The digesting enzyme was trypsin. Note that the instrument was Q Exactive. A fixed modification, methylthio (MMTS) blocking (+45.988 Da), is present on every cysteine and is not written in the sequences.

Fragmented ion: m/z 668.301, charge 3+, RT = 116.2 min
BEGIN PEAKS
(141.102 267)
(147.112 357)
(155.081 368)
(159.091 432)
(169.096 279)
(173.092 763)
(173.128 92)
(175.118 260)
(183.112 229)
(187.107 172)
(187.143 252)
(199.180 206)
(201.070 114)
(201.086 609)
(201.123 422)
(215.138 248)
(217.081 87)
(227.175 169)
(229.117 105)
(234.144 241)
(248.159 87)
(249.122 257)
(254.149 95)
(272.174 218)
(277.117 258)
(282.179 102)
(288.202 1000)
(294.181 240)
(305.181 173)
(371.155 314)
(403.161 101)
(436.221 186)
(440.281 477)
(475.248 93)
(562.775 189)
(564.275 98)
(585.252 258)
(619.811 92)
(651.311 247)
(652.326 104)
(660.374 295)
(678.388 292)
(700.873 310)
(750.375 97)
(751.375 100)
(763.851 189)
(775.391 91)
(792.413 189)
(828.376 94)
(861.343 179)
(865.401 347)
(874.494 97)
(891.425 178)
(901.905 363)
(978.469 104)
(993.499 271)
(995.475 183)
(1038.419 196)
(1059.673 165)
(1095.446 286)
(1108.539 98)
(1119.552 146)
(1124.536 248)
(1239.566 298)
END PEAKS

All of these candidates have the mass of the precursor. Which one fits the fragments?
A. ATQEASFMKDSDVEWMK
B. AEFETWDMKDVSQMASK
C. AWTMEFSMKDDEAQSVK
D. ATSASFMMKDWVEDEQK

Candidate B, AEFETWDMKDVSQMASK. In terms of matched b and y ions, the counts are 2 for A, 16 for B, 1 for C and 2 for D.

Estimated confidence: 99%
Assignments: y_1 147.112; y_2 234.144; y_3 305.181; y_4 436.221; y_5 564.275; y_6 651.311; y_7 750.375; y_8 865.401; y_9 993.499; y_10 1124.536; y_10^2 562.775; y_11 1239.566; y_13^2 763.851; y_14^2 828.376; y_15^2 901.905; b_2 201.086; b_7-H2O 861.343; a_2 173.092; internal-TWD 403.161; imm(W) 159.091